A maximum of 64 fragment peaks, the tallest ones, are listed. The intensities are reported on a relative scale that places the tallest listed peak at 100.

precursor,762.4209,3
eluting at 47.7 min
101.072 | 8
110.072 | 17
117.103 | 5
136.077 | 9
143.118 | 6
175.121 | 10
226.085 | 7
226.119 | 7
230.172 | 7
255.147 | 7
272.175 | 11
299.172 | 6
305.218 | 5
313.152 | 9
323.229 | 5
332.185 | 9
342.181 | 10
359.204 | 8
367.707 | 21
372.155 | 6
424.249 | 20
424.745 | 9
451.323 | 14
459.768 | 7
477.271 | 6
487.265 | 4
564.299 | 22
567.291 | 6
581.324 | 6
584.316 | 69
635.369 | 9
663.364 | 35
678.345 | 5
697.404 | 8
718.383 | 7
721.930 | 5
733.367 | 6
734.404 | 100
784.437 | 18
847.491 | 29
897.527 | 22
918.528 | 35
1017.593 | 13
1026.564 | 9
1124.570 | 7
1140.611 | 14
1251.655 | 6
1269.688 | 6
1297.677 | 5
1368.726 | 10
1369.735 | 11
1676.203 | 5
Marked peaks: 175.121 [y1], 272.175 [y2], 359.204 [y3], 487.265 [y4], 584.316 [y5], 697.404 [y6], 784.437 [y7], 897.527 [y8], 1026.564 [y9], 1140.611 [y10], 477.271 [b2], 564.299 [b3], 663.364 [b4], 734.404 [b5], 847.491 [b6], 918.528 [b7], 1017.593 [b8], 255.147 [y2-NH3], 342.181 [y3-NH3], 567.291 [y5-NH3], 1251.655 [y11-NH3], 635.369 [a4], 226.119 [internal PQ], 299.172 [internal AVQ], 313.152 [internal PQS], 372.155 [internal QNE], 101.072 [imm(Q)], 305.218 [intact tag]
Putative peptide: (+304.21)-GDSVALAVQNELSIPQSPR
How sure: 0.99
PTMs: a TMTpro tag on the N-terminus
Elemental formula: C92[13C]7H166N26[15N]2O33
Monoisotopic mass: 2284.2348 Da
Precursor error: +2.7 ppm
Matched intensity: 70%
From protein: Serine/threonine-protein kinase 16 (Stk16, O88697)
Organism: Mus musculus
Measured neutral mass: 2284.241 Da

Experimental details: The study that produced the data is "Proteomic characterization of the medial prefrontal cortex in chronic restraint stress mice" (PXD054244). The material is from Mus musculus. The protein sample was treated with trypsin for digestion. The measurements were made on Orbitrap Fusion Lumos.